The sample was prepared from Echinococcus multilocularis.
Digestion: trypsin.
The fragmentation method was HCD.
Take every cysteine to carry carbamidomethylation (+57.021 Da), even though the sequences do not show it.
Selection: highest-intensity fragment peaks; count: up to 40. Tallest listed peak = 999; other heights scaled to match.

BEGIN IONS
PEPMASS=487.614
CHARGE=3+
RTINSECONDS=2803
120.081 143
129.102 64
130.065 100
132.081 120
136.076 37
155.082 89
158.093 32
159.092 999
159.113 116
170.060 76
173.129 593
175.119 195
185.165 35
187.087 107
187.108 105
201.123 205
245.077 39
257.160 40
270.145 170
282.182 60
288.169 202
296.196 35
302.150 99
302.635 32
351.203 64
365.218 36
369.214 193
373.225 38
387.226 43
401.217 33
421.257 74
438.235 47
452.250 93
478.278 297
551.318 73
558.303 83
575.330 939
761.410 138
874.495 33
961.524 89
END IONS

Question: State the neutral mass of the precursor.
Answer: First m/z − 1.00728, then × 3: 1459.820 Da.

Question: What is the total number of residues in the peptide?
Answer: Length: 13 residues.

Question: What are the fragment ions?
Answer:
mz,ion
120.081,imm F
155.082,int. PG
158.093,y1-17
159.092,imm W
159.113,int. SV-28
173.129,a2
175.119,y1
187.108,int. SV
201.123,b2
257.160,y2-17
270.145,b3-18
288.169,y5^2
302.150,int. PGF
369.214,b4-18
387.226,b4
401.217,int. PGFV
421.257,y3
478.278,y4
558.303,y5-17
575.330,y5
761.410,y6
874.495,y7
961.524,y8

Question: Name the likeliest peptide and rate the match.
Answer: SLSVISIWPGFVR
Confidence: very strong

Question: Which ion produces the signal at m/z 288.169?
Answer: m/z 288.169 = y5^2; the last 5 residues (PGFVR), charge 2+.

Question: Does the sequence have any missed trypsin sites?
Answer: No missed sites.